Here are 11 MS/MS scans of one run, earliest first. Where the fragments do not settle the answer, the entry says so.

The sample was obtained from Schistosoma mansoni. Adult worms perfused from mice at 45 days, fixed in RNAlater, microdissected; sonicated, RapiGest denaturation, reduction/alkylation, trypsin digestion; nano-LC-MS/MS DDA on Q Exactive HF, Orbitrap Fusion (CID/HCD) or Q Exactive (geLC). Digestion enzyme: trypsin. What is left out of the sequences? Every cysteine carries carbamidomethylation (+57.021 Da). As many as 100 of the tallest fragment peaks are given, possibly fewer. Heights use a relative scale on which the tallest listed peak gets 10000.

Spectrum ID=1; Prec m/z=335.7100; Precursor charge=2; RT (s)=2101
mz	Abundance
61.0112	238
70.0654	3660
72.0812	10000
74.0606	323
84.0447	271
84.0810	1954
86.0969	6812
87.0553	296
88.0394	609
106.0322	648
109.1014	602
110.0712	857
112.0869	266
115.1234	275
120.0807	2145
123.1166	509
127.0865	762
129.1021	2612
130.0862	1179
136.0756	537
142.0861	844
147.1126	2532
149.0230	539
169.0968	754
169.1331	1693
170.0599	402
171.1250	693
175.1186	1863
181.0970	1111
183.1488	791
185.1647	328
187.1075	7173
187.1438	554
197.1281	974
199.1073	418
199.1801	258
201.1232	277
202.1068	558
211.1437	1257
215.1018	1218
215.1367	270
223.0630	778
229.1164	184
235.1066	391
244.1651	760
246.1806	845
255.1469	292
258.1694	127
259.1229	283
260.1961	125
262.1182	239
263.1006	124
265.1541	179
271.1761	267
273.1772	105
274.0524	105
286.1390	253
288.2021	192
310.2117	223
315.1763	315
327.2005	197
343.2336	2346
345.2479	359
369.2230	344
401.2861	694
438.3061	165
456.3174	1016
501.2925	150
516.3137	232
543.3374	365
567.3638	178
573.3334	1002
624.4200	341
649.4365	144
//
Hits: no confident match
Precursor neutral mass: 669.405 Da

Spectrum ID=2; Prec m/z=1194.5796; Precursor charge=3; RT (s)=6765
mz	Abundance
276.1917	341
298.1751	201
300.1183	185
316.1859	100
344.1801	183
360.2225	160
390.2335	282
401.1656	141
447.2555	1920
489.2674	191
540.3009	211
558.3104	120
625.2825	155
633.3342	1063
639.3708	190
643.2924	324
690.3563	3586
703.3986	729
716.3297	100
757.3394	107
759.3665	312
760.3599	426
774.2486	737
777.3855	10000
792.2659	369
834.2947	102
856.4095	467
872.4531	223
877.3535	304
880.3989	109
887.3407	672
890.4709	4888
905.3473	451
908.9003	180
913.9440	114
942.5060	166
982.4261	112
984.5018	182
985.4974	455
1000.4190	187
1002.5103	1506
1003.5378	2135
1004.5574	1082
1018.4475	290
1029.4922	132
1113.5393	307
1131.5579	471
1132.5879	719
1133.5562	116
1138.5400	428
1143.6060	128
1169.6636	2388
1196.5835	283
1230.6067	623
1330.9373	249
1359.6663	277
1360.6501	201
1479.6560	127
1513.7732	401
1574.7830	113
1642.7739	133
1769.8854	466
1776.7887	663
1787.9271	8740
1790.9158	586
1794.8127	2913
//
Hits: unidentified
Precursor neutral mass: 3580.717 Da

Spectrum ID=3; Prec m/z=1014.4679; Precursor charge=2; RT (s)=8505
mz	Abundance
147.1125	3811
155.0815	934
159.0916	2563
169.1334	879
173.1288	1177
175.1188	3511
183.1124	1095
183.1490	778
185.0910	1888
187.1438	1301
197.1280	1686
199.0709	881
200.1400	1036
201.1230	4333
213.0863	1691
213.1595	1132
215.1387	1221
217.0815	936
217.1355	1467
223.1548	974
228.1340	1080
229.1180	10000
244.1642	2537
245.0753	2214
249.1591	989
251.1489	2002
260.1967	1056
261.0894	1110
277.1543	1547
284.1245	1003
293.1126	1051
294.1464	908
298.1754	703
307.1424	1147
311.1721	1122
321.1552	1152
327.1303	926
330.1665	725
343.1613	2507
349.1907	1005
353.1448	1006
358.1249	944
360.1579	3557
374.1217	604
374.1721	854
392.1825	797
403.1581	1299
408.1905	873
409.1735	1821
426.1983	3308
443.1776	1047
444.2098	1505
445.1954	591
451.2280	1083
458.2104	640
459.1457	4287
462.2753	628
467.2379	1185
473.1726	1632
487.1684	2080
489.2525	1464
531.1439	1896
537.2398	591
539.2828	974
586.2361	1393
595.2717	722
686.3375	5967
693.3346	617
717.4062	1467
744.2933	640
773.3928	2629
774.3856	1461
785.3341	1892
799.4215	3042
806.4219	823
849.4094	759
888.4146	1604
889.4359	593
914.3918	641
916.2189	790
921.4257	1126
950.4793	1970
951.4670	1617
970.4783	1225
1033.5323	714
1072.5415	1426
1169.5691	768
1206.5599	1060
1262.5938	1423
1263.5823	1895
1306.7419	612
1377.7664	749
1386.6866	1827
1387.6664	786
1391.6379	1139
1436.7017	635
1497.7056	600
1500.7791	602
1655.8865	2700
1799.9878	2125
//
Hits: unknown
Precursor neutral mass: 2026.921 Da

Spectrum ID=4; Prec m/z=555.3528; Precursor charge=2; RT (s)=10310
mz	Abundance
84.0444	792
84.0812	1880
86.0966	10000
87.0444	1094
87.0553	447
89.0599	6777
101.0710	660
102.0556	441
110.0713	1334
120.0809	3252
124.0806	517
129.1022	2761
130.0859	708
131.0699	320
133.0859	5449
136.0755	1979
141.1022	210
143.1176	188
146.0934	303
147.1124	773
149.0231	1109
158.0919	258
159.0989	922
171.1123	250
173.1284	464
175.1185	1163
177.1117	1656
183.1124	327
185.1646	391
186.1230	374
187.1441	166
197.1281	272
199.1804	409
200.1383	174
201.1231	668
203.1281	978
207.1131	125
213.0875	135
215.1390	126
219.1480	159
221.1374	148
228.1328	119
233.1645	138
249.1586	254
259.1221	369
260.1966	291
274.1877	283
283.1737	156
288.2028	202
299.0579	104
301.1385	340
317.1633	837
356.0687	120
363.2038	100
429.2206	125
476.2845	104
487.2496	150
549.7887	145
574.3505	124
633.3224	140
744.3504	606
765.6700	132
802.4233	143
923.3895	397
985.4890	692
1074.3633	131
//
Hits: not identified
Precursor neutral mass: 1108.691 Da

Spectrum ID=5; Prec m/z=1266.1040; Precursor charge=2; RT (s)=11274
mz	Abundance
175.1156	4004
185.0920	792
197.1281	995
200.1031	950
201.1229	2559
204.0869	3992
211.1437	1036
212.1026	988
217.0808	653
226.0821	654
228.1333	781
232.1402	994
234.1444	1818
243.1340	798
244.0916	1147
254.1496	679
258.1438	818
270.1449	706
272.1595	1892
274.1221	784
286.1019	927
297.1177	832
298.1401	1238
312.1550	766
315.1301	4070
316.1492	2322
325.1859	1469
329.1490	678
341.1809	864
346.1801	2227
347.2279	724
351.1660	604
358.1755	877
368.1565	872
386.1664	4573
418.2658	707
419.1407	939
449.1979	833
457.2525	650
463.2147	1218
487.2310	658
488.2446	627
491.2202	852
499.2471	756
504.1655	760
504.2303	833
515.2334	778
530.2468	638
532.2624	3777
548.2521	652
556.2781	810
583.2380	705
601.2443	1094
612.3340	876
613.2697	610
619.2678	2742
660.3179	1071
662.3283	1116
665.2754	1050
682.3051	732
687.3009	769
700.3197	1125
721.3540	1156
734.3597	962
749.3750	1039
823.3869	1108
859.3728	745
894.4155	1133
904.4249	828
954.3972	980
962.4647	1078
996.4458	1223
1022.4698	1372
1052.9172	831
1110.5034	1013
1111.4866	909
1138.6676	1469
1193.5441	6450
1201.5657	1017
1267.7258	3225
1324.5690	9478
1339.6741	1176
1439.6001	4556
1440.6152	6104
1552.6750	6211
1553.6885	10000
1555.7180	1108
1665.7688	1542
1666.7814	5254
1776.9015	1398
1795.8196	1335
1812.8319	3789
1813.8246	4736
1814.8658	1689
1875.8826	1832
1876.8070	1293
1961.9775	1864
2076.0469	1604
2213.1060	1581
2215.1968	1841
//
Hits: unidentified
Precursor neutral mass: 2530.193 Da

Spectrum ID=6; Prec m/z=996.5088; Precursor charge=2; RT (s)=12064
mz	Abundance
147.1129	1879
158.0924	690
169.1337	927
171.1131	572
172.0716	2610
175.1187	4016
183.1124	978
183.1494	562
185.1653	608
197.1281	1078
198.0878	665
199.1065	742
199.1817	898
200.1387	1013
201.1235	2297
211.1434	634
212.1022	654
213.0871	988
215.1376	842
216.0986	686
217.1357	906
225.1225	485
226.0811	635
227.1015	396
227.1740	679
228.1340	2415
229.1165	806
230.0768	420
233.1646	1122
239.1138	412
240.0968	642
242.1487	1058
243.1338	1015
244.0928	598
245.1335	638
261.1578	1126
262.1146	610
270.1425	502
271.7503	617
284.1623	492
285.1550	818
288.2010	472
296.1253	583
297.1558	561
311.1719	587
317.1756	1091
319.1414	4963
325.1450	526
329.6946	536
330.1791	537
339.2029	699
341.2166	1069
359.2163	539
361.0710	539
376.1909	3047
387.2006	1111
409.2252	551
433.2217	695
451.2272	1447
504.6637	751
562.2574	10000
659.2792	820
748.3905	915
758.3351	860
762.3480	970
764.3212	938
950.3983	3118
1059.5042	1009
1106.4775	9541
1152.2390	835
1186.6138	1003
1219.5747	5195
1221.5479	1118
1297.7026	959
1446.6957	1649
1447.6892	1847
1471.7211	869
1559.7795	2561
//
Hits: unassigned
Precursor neutral mass: 1991.003 Da

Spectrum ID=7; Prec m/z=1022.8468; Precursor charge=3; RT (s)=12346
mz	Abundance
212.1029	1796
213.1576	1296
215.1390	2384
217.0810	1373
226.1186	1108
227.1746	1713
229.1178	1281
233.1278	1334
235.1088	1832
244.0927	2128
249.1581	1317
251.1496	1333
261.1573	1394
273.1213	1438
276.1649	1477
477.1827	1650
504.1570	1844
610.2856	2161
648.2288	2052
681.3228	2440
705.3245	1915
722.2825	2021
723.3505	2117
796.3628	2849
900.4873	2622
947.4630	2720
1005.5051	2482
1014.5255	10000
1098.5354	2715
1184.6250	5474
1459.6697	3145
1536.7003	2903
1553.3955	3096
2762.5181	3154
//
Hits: unassigned
Precursor neutral mass: 3065.519 Da

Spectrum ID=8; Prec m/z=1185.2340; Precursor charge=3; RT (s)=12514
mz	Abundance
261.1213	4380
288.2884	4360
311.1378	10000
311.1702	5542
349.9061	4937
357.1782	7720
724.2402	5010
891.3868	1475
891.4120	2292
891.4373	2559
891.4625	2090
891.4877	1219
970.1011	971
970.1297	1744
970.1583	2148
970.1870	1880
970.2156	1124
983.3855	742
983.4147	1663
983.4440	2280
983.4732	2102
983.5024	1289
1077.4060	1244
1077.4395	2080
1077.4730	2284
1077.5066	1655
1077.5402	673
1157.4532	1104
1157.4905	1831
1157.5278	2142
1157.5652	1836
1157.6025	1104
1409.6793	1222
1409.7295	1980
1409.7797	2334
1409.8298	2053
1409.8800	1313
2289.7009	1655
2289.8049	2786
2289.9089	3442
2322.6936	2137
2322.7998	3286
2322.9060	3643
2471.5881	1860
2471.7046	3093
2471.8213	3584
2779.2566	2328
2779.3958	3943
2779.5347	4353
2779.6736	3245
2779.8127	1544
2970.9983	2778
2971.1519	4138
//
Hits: none found
Precursor neutral mass: 3552.680 Da

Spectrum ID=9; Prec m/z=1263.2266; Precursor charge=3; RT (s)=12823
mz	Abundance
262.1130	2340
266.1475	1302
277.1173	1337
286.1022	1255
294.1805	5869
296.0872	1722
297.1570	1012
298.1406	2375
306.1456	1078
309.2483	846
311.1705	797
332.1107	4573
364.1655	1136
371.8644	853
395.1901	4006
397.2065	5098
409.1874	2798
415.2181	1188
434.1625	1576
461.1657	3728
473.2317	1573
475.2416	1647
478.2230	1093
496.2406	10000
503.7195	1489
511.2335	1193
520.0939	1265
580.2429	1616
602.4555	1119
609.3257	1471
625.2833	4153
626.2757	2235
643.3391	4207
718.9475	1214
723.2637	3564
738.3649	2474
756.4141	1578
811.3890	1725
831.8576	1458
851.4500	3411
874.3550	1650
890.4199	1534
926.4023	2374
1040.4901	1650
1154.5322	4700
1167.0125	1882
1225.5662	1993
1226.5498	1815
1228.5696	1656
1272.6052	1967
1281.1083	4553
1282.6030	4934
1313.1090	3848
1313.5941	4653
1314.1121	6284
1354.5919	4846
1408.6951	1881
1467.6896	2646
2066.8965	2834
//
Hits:
  EDSFFNFFEPPAETLSDDLDKDTEM[Oxidation]LLESDFK, probability 0.90
Monoisotopic mass: 3786.6659 Da | Precursor neutral mass: 3786.658 Da | Stretches of unproven order: E1-S3, F4-E9, P10-D22, T23-M25, S29-D30, F31-K32
Peak identities:
496.24 y4
294.18 y2
332.11 b3
1281.11 y23-CH4SO²⁺
625.28 y5
395.19 internal-EPPA
1313.11 y23²⁺
461.17 b4-H2O
723.26 b6-NH3
851.45 y7
409.19 internal-FFN
738.36 y6
298.14 internal-PAE
1228.57 y10
609.33 internal-PPAETL
266.15 internal-PPA
415.22 internal-AETL
478.22 y4-H2O

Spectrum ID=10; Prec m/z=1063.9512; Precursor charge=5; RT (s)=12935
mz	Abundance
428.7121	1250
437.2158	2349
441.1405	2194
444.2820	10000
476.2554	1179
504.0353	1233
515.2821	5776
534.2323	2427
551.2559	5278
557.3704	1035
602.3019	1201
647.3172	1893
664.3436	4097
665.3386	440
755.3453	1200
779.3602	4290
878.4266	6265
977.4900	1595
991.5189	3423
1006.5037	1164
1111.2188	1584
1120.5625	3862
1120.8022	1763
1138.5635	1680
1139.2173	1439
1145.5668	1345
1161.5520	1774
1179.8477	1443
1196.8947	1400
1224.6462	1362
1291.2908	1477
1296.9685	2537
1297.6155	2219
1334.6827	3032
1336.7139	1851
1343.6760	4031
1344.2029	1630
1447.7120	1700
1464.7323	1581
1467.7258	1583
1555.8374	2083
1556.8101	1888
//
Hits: no reliable match
Precursor neutral mass: 5314.720 Da

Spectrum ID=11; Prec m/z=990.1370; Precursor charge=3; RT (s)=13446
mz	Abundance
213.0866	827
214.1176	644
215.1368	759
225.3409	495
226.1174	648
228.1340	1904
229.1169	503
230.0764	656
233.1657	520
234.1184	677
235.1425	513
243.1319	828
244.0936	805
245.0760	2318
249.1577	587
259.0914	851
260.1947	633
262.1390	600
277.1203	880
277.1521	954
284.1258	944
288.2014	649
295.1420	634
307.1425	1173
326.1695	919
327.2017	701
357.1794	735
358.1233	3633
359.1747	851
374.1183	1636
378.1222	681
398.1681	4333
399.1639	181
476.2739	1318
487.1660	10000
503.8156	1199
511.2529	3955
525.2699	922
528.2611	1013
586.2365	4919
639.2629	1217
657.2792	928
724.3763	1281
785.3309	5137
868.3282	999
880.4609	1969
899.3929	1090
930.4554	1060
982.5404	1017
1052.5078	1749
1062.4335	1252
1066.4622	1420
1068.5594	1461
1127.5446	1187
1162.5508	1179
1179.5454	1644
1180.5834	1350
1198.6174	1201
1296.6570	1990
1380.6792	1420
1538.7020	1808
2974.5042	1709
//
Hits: unassigned
Precursor neutral mass: 2967.389 Da